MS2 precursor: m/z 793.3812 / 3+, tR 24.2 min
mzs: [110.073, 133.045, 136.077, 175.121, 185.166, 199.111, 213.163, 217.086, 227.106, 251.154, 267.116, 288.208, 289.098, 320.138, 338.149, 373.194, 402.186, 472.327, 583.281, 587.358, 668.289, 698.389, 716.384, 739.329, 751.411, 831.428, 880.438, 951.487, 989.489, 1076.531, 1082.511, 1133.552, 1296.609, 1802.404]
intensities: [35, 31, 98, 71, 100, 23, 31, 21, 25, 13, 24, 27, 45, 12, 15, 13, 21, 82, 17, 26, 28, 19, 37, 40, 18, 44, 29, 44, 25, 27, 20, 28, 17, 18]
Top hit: LVC[+57.0215]QLHEAMYGSGTDEDALIR
Conf.: very strong, 99%
Formula: C100H160N28O35S2
Monoisotopic mass: 2377.1042 Da
Error: +7.4 ppm
Backbone bonds with an ion: 15 of 20
Precursor neutral mass: 2377.122 Da
Residues the ladder does not order: L1-V2, Q4-H6, G13-T14, A18-L19
Marked peaks: 110.073: immonium H; 133.045: immonium C(cam); 136.077: immonium Y; 175.121: y(1); 185.166: a(2); 213.163: b(2); 217.086: internal TD; 251.154: internal LH; 288.208: y(2); 289.098: internal C[+57.0215]Q; 320.138: internal HEA-H2O; 338.149: internal HEA; 373.194: b(3); 402.186: internal C[+57.0215]QL; 472.327: y(4); 587.358: y(5); 698.389: y(6)-H2O; 716.384: y(6); 751.411: b(6); 831.428: y(7); 880.438: b(7); 951.487: b(8); 989.489: y(9); 1076.531: y(10); 1082.511: b(9); 1133.552: y(11); 1296.609: y(12)

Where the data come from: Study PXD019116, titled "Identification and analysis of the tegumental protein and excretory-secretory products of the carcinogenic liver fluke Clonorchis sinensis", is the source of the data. Species listed for the study: Rattus norvegicus and Clonorchis sinensis. Conditions of this sample: time: adult stage. The enzyme used for digestion was trypsin. Which instrument? LTQ Orbitrap Elite.